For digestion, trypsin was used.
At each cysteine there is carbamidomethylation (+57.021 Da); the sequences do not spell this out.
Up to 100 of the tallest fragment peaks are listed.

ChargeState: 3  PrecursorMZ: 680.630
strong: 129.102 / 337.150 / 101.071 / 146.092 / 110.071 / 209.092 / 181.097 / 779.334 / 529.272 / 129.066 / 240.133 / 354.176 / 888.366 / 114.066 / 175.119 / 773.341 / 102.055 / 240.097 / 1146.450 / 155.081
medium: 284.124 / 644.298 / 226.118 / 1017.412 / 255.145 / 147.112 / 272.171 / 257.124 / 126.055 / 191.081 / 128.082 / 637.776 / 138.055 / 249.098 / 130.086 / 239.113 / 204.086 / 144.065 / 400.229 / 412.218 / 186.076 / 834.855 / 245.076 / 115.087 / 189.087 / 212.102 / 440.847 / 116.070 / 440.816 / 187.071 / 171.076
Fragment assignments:
ion	m/z
y1	175.119
y2	272.171
y3	400.229
y4	529.272
y5	644.298
y6	773.341
y7	888.366
y8	1017.412
y9	1146.450
y10^2	637.776
y13^2	779.334
y2-NH3	255.145
y14-NH3^2	834.855
b2-H2O	209.092
b3-H2O	337.150
a1	102.055
internal-PGE	284.124
internal-PQQ	354.176
internal-PGEK	412.218
immonium Q	101.071
Peptide candidates: {"EPQQPGEKEEDEDEQPR": 0.99}
Elemental formula: C82H126N24O37; Theoretical neutral mass: 2038.8716 Da; Backbone bonds with an ion: 11 of 16; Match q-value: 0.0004; Measured neutral mass: 2038.868 Da